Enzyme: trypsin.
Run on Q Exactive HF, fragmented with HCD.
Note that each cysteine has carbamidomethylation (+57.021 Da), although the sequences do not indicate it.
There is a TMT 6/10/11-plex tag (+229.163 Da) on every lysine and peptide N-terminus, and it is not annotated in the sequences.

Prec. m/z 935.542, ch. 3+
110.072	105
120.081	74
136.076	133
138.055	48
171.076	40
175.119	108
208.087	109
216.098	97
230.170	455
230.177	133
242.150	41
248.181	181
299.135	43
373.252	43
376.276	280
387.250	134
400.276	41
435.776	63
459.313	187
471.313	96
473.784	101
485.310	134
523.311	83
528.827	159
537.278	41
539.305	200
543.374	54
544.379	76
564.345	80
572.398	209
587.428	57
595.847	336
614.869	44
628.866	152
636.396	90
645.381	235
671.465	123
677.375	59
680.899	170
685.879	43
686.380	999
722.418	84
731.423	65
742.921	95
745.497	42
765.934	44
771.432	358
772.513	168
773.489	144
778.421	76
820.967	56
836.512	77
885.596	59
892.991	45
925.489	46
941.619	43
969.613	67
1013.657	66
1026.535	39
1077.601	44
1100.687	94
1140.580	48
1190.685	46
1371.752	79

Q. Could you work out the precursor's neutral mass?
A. The neutral mass is 2803.604 Da, from (m/z − 1.00728) × 3.

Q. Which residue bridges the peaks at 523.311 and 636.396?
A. The spacing of 113.085 matches leucine or isoleucine (L/I), whose residue mass is 113.084.

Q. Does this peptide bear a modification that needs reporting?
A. Yes, this peptide has oxidation on M20.

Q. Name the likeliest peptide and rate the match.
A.
* KGEPVSAEDLGVSGALTVLM[+15.9949]K (99%)

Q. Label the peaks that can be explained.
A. {"216.098": "int(SGA)", "230.170": "intact tag", "242.150": "int(GAL)", "376.276": "y1", "387.250": "b3^2+", "435.776": "b4^2+", "459.313": "y2-64", "485.310": "b5^2+", "523.311": "y2", "528.827": "b6^2+", "564.345": "b7^2+", "572.398": "y3-64", "587.428": "b1", "628.866": "b8^2+", "636.396": "y3", "671.465": "y4-64", "677.375": "b9-18^2+", "686.380": "b9^2+", "742.921": "b10^2+", "745.497": "a3", "765.934": "y13-18^2+", "771.432": "b11^2+", "772.513": "y5-64", "773.489": "b3", "820.967": "b12^2+", "836.512": "y5", "885.596": "y6-64", "892.991": "b14^2+", "941.619": "a5", "969.613": "b5", "1013.657": "y8-64", "1100.687": "y9-64", "1371.752": "b9"}